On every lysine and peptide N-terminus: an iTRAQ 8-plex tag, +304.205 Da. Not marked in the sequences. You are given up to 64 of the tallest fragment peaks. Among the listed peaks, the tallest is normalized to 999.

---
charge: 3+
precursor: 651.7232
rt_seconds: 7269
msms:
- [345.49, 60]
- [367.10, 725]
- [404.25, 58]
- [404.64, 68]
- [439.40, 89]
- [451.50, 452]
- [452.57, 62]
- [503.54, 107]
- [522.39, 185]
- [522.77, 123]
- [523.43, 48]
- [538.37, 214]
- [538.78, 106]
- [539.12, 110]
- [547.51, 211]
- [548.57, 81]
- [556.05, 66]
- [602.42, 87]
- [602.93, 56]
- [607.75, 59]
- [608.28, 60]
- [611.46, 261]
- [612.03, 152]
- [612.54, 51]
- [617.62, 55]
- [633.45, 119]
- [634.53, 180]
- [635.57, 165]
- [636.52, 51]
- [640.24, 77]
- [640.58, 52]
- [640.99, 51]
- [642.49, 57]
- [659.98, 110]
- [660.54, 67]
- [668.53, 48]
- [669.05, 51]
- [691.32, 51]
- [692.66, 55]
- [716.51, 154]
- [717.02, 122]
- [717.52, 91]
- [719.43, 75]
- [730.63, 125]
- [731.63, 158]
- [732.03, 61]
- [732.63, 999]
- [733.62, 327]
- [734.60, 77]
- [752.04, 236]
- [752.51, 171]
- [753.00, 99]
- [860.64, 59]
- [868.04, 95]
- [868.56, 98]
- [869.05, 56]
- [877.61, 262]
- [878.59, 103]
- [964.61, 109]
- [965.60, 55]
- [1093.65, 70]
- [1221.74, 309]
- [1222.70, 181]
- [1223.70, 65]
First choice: VVNLFSEQPLAK [99%]
Monoisotopic mass: 1952.1556 Da; Precursor mass error: -4.0 ppm; Backbone bonds with an ion: 10 of 11; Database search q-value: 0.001; Protein: Small ribosomal subunit protein mS33 (Mrps33, Q0ZFS4); Organism: Rattus norvegicus; Measured neutral mass: 1952.148 Da
Peaks accounted for:
y4	732.63
y4²⁺	367.10
y1	451.50
y4 isotope	733.62
b8	1221.74
b5	877.61
b8²⁺	611.46
b11²⁺	752.04
b7²⁺	547.51
y2	522.39
b8 isotope	1222.70
b10²⁺	716.51
b4	730.63
b9²⁺ or y9-H2O²⁺	659.98
b6	964.61
b2	503.54
b5 isotope	878.59
b8-H2O²⁺	602.42
b7	1093.65
y1 isotope	452.57
b1	404.25
b6 isotope	965.60
y9²⁺	669.05

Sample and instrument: This sample is of Rattus norvegicus origin. Protease for the digest: trypsin. Instrument: Orbitrap Fusion, CID. Low-resolution MS/MS; allow 0.5 m/z on fragment masses.